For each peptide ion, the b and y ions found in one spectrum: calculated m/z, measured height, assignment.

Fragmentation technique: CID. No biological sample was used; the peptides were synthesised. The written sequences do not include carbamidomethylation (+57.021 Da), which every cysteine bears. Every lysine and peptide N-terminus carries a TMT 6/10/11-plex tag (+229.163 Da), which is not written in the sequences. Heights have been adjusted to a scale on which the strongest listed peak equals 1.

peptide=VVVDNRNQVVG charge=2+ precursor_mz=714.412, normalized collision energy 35
(329.239,0.160) = b(1) | (428.307,0.130) = b(2) | (456.777,0.030) = b(6)^2+ | (500.762,0.030) = y(9)^2+ | (513.798,0.070) = b(7)^2+
(527.375,0.090) = b(3) | (550.296,0.020) = y(10)^2+ | (577.828,0.250) = b(8)^2+ | (627.362,0.470) = b(9)^2+ | (642.402,0.960) = b(4)
(672.379,0.030) = y(6) | (676.896,0.380) = b(10)^2+ | (756.445,0.030) = b(5) | (786.422,1.000) = y(7) | (901.449,0.060) = y(8)
(912.546,0.010) = b(6) | (1000.517,0.100) = y(9) | (1099.585,0.210) = y(10) | (1154.648,0.010) = b(8) | (1253.716,0.020) = b(9)

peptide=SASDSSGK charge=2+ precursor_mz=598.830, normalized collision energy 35
(317.202,0.150) = b(1) | (361.698,0.020) = y(5)^2+ | (376.276,0.110) = y(1) | (388.239,0.120) = b(2) | (405.214,0.010) = y(6)^2+
(433.297,0.140) = y(2) | (440.732,0.020) = y(7)^2+ | (475.271,0.090) = b(3) | (520.329,0.180) = y(3) | (607.361,1.000) = y(4)
(677.330,0.060) = b(5) | (722.388,0.120) = y(5) | (764.362,0.090) = b(6) | (809.420,0.250) = y(6) | (821.384,0.070) = b(7)
(880.457,0.230) = y(7)

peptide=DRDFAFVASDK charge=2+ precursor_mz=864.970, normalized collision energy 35
(345.197,0.059) = b(1) | (376.276,0.882) = y(1) | (491.303,0.059) = y(2) | (501.298,0.088) = b(2) | (578.335,0.088) = y(3)
(616.325,0.235) = b(3) | (649.372,0.177) = y(4) | (677.335,0.294) = b(10)^2+ | (692.875,0.912) = y(10)^2+ | (748.440,0.088) = y(5)
(763.394,0.029) = b(4) | (834.431,0.412) = b(5) | (895.509,0.088) = y(6) | (966.546,0.059) = y(7) | (981.499,0.088) = b(6)
(1080.568,0.118) = b(7) | (1113.614,0.412) = y(8) | (1151.605,0.088) = b(8) | (1228.641,0.118) = y(9) | (1238.637,0.059) = b(9)
(1353.664,1.000) = b(10) | (1384.742,0.059) = y(10)

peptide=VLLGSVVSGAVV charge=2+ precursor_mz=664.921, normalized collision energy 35
(217.155,0.286) = y(2) | (329.239,0.286) = b(1) | (432.245,0.286) = y(5) | (442.323,0.143) = b(2) | (531.314,0.286) = y(6)
(555.407,0.286) = b(3) | (612.428,0.286) = b(4) | (630.382,0.143) = y(7) | (798.529,0.429) = b(6) | (897.597,0.857) = b(7)
(984.629,0.143) = b(8) | (1000.604,0.143) = y(11) | (1041.651,0.286) = b(9) | (1112.688,1.000) = b(10)

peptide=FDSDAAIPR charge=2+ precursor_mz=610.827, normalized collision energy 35
(175.119,0.050) = y(1) | (272.172,0.100) = y(2) | (365.198,0.010) = y(7)^2+ | (377.239,0.050) = b(1) | (385.256,0.020) = y(3)
(456.293,0.030) = y(4) | (492.266,0.330) = b(2) | (527.330,1.000) = y(5) | (579.298,0.320) = b(3) | (642.357,0.030) = y(6)
(694.325,0.860) = b(4) | (729.389,0.320) = y(7) | (765.362,0.050) = b(5) | (836.399,0.230) = b(6) | (844.416,0.070) = y(8)
(949.483,0.310) = b(7) | (1046.536,0.130) = b(8)

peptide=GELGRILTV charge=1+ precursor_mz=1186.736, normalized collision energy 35
(416.234,0.140) = b(2) | (529.318,0.110) = b(3) | (586.340,0.100) = b(4) | (601.403,0.040) = y(5) | (658.425,0.060) = y(6)
(742.441,0.460) = b(5) | (771.509,1.000) = y(7) | (855.525,0.110) = b(6) | (900.551,0.040) = y(8) | (968.609,0.190) = b(7)
(1069.657,0.360) = b(8)

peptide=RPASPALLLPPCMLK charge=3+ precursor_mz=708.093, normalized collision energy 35
(376.276,0.079) = y(1) | (439.245,0.063) = y(5)^2+ | (461.787,0.079) = b(7)^2+ | (487.772,0.032) = y(6)^2+ | (489.360,0.063) = y(2)
(518.329,0.365) = b(8)^2+ | (544.314,0.032) = y(7)^2+ | (574.871,1.000) = b(9)^2+ | (620.400,0.048) = y(3) | (623.398,0.111) = b(10)^2+
(692.917,0.048) = y(10)^2+ | (738.446,0.016) = b(5) | (741.443,0.048) = y(11)^2+ | (780.431,0.032) = y(4) | (817.460,0.032) = b(13)^2+
(874.002,0.016) = b(14)^2+ | (877.484,0.127) = y(5) | (922.567,0.016) = b(7) | (974.536,0.587) = y(6) | (1035.651,0.048) = b(8)
(1087.620,0.016) = y(7) | (1148.735,0.397) = b(9)

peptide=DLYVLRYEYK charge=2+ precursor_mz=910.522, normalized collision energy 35
(345.197,0.080) = b(1) | (376.276,0.100) = y(1) | (458.281,0.050) = b(2) | (539.339,0.140) = y(2) | (600.353,0.010) = y(7)^2+
(621.345,0.080) = b(3) | (641.356,0.030) = b(8)^2+ | (668.382,0.040) = y(3) | (681.885,0.030) = y(8)^2+ | (720.413,0.080) = b(4)
(722.887,0.020) = b(9)^2+ | (738.427,1.000) = y(9)^2+ | (831.445,0.240) = y(4) | (833.497,0.100) = b(5) | (987.546,0.040) = y(5)
(989.598,0.040) = b(6) | (1100.630,0.060) = y(6) | (1152.661,0.010) = b(7) | (1199.699,0.040) = y(7) | (1281.704,0.100) = b(8)
(1362.762,0.030) = y(8) | (1444.767,0.040) = b(9) | (1475.846,0.050) = y(9)